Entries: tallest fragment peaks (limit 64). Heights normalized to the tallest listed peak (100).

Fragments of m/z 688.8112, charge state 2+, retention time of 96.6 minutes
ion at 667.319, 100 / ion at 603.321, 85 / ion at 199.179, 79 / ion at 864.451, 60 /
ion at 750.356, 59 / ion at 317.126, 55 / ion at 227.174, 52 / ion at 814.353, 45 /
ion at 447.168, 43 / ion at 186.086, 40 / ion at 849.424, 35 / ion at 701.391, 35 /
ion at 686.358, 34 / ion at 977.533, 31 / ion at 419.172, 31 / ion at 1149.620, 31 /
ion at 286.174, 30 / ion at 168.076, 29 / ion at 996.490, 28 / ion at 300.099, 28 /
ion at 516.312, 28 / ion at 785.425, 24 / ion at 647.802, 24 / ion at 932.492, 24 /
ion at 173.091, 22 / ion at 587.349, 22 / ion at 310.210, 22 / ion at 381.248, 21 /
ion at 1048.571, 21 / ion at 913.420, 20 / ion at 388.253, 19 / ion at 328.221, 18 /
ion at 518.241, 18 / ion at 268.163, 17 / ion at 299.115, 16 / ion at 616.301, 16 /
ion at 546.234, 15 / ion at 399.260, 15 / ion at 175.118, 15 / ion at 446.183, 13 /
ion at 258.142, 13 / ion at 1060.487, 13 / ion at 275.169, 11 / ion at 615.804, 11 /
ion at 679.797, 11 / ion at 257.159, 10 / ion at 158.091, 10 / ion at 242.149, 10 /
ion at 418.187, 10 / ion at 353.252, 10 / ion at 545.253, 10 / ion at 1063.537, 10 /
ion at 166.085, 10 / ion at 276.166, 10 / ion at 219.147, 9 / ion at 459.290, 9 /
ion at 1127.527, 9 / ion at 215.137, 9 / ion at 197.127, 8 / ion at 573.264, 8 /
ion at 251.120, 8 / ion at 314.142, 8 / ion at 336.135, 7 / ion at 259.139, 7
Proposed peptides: {"QGMFVM[Oxidation]PFM[Oxidation]TR": "near certain"}
Mods: oxidation on M6 and oxidation on M9
Calculated monoisotopic mass: 1375.6087 Da
Matched intensity: 45%
Bond coverage: 7 of 10
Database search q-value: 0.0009
Precursor neutral mass: 1375.608 Da
Stretches of unproven order: Q1-G2, P7-M9
Fragment ions: 158.091 [a2], 168.076 [b2-H2O], 175.118 [y1], 186.086 [b2], 259.139 [y2-NH3], 276.166 [y2], 299.115 [b3-H2O], 300.099 [b3-NH3], 317.126 [b3], 336.135 [internal GMF], 446.183 [b4-H2O], 447.168 [b4-NH3], 545.253 [b5-H2O], 546.234 [b5-NH3], 603.321 [y5-CH4SO], 667.319 [y5], 679.797 [precursor-H2O^2], 750.356 [y6-CH4SO], 814.353 [y6], 849.424 [y7-CH4SO], 913.420 [y7], 996.490 [y8-CH4SO], 1060.487 [y8], 1127.527 [y9-CH4SO]

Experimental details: enzyme=trypsin. Instrument for these spectra: Q Exactive.